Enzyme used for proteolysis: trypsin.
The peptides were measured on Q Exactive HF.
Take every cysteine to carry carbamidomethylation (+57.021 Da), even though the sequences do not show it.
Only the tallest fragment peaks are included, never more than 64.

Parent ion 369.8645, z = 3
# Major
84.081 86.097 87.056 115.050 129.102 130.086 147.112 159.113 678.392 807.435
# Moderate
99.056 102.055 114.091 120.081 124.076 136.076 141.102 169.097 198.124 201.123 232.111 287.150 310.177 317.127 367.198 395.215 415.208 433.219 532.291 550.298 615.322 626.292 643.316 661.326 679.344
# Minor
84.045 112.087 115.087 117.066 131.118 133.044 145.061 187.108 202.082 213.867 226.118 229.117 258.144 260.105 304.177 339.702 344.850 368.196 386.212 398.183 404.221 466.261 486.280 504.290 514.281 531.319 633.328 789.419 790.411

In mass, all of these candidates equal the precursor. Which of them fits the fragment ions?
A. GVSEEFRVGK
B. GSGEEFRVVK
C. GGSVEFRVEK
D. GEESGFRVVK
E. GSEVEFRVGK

C: GGSVEFRVEK. Matched b and y ions by option: 1 for A, 3 for B, 8 for C, 1 for D and 2 for E.

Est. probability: 0.99
Fragment ions:
ion	m/z
imm. E-H2O	84.05
imm. K-NH3	84.08
a(2)+	87.06
imm. E	102.06
imm. R-NH3	112.09
b(2)+	115.05
imm. F	120.08
y(1)-H2O+	129.10
y(1)-NH3+	130.09
y(1)+	147.11
b(3)+	202.08
y(2)-H2O+	258.14
y(5)++	339.70
y(6)-H2O++	395.22
y(6)++	404.22
EFR-H2O internal	415.21
EFR internal	433.22
y(4)+	531.32
VEFR internal	532.29
y(5)+	678.39
y(6)-H2O+	789.42
y(6)-NH3+	790.41
y(6)+	807.44